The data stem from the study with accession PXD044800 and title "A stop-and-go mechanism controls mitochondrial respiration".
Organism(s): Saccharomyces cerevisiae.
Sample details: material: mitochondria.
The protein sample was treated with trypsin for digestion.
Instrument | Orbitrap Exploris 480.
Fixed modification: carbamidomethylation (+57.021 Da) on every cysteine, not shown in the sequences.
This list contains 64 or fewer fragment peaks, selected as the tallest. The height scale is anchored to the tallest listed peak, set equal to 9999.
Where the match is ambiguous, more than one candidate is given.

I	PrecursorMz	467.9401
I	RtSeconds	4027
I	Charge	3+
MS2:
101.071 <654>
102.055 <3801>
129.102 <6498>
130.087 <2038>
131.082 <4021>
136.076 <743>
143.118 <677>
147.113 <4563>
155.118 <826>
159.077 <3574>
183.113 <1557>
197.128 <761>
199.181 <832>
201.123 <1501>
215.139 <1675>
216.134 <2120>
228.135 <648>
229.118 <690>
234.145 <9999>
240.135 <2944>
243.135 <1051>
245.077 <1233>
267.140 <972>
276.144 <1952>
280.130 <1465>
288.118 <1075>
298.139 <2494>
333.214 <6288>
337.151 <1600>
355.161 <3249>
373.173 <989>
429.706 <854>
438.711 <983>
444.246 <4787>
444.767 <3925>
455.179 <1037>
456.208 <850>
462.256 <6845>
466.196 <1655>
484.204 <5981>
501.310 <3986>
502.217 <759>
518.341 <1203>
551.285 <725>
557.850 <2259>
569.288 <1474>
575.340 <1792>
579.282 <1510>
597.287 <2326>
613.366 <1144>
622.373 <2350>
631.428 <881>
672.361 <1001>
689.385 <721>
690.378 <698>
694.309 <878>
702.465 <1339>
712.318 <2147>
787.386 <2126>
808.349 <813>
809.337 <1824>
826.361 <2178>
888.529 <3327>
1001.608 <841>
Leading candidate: SAELIGEAIKKSR
Match probability: 99%
Formula: C60H108N18O20
Intensity explained: 24%
Cleavages seen: 7 of 12
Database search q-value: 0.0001
Taxon: Saccharomyces cerevisiae
Measured neutral mass: 1400.798 Da
Peak labels:
- y4+, 518.341
- y5+, 631.428
- y6+, 702.465
- y8+, 888.529
- y8++, 444.767
- y9+, 1001.608
- y9++, 501.310
- y10++, 557.850
- y11++, 622.373
- b2+, 159.077
- b3+, 288.118
- y11-H2O++, 613.366
- a2+, 131.082
- E immonium, 102.055